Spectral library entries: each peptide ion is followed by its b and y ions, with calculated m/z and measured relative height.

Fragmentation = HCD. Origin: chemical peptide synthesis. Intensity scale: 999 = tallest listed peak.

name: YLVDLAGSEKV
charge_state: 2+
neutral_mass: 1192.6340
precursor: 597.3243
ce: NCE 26
peak_list:
  246.181: 30  # y2
  277.155: 589  # b2
  375.224: 20  # y3
  376.223: 60  # b3
  459.251: 20  # y9++
  462.256: 30  # y4
  491.250: 70  # b4
  515.793: 10  # y10++
  519.277: 150  # y5
  590.314: 190  # y6
  604.334: 30  # b5
  675.371: 30  # b6
  703.398: 140  # y7
  818.425: 460  # y8
  819.425: 130  # b8
  917.494: 999  # y9
  948.467: 20  # b9
  1030.578: 120  # y10

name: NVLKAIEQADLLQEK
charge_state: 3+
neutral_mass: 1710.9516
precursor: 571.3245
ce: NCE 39
peak_list:
  147.113: 280  # y1
  214.119: 709  # b2
  276.155: 440  # y2
  327.203: 230  # b3
  404.214: 589  # y3
  455.298: 40  # b4
  484.282: 50  # b9++
  517.298: 999  # y4
  526.335: 410  # b5
  630.382: 769  # y5
  639.419: 170  # b6
  693.385: 40  # y12++
  745.409: 749  # y6
  768.461: 210  # b7
  816.446: 649  # y7
  896.520: 30  # b8
  944.505: 180  # y8
  1073.547: 250  # y9
  1082.584: 30  # b10
  1186.631: 140  # y10
  1257.668: 180  # y11

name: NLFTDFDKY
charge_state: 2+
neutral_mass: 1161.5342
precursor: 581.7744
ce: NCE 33
peak_list:
  182.081: 160  # y1
  228.134: 500  # b2
  310.176: 350  # y2
  375.203: 280  # b3
  425.203: 220  # y3
  572.271: 210  # y4
  687.298: 200  # y5
  788.346: 559  # y6
  935.415: 999  # y7
  1048.499: 40  # y8

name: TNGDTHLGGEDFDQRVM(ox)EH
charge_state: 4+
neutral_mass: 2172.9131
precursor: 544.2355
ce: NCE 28
peak_list:
  156.077: 572  # y1
  216.098: 239  # b2
  285.119: 42  # y2
  313.630: 31  # b6++
  388.146: 21  # b4
  408.195: 583  # y6++
  432.155: 21  # y3
  465.709: 52  # y7++
  516.896: 21  # y13+++
  531.223: 42  # y4
  539.243: 208  # y8++
  562.583: 135  # y14+++
  596.265: 375  # y15+++
  596.756: 125  # y9++
  634.608: 104  # y16+++
  653.615: 999  # y17+++
  661.278: 21  # y10++
  680.276: 250  # b13++
  689.788: 94  # y11++
  691.629: 510  # y18+++
  718.299: 562  # y12++
  774.841: 260  # y13++
  815.383: 21  # y6
  843.370: 42  # y14++
  893.894: 21  # y15++
  930.410: 21  # y7
  951.408: 21  # y16++

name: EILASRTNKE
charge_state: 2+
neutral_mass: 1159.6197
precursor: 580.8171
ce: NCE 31
peak_list:
  148.060: 80  # y1
  243.134: 689  # b2
  276.155: 110  # y2
  356.218: 170  # b3
  367.693: 20  # y6++
  390.198: 30  # y3
  403.212: 100  # y7++
  427.255: 30  # b4
  459.754: 719  # y8++
  491.246: 40  # y4
  507.291: 100  # b9++
  516.296: 250  # y9++
  647.347: 80  # y5
  670.388: 40  # b6
  734.379: 440  # y6
  771.436: 220  # b7
  805.416: 789  # y7
  885.479: 90  # b8
  918.500: 999  # y8
  1013.574: 30  # b9

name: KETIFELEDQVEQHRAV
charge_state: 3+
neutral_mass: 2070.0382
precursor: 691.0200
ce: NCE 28
peak_list:
  258.145: 182  # b2
  345.224: 363  # y3
  359.193: 91  # b3
  370.196: 91  # y6++
  419.730: 182  # y7++
  472.277: 182  # b4
  482.283: 454  # y4
  483.759: 272  # y8++
  541.273: 272  # y9++
  605.794: 182  # y10++
  610.342: 454  # y5
  617.304: 91  # b10++
  619.345: 182  # b5
  662.336: 272  # y11++
  726.857: 182  # y12++
  739.385: 908  # y6
  748.388: 272  # b6
  800.392: 818  # y13++
  838.453: 363  # y7
  856.934: 363  # y14++
  861.472: 272  # b7
  907.458: 999  # y15++
  966.512: 182  # y8
  971.979: 908  # y16++
  990.514: 182  # b8
  1081.538: 182  # y9
  1105.541: 272  # b9
  1210.581: 182  # y10
  1233.600: 91  # b10

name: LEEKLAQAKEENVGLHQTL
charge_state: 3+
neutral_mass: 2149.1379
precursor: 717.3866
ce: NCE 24
peak_list:
  233.150: 333  # y2
  243.134: 999  # b2
  361.208: 333  # y3
  498.267: 333  # y4
  570.817: 333  # b10++
  613.356: 333  # b5
  635.338: 333  # b11++
  668.373: 999  # y6
  741.894: 333  # b13++
  769.402: 666  # y14++
  825.944: 666  # y15++
  826.946: 666  # b15++
  881.484: 666  # y8
  889.992: 333  # y16++
  895.476: 999  # b16++
  954.513: 666  # y17++

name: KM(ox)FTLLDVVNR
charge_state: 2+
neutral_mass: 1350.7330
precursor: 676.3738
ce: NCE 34
peak_list:
  175.119: 213  # y1
  276.138: 253  # b2
  289.162: 93  # y2
  388.230: 146  # y3
  423.206: 67  # b3
  487.299: 679  # y4
  524.254: 27  # b4
  602.326: 480  # y5
  612.326: 40  # y10++
  637.338: 67  # b5
  715.410: 639  # y6
  750.422: 27  # b6
  828.494: 453  # y7
  865.449: 53  # b7
  929.541: 559  # y8
  964.517: 13  # b8
  1076.610: 999  # y9
  1223.645: 160  # y10

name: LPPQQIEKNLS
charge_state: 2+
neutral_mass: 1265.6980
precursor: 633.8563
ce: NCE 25
peak_list:
  211.144: 250  # b2
  219.134: 30  # y2
  333.177: 20  # y3
  436.255: 30  # b4
  461.272: 40  # y4
  467.771: 20  # b8++
  524.793: 190  # b9++
  528.788: 240  # y9++
  564.314: 70  # b5
  577.314: 999  # y10++
  581.335: 250  # b10++
  590.314: 40  # y5
  677.398: 50  # b6
  703.398: 20  # y6
  806.441: 50  # b7
  831.457: 20  # y7
  934.536: 50  # b8
  1048.579: 20  # b9
  1056.568: 320  # y9

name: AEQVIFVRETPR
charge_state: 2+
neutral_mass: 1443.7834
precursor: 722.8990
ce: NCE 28
peak_list:
  175.119: 161  # y1
  201.087: 115  # b2
  272.172: 207  # y2
  329.146: 562  # b3
  373.219: 505  # y3
  428.214: 356  # b4
  502.262: 126  # y4
  509.296: 46  # y8++
  541.298: 126  # b5
  558.830: 23  # y9++
  622.859: 999  # y10++
  658.363: 80  # y5
  904.500: 46  # y7
  1017.584: 92  # y8
  1072.579: 402  # b9
  1173.626: 172  # b10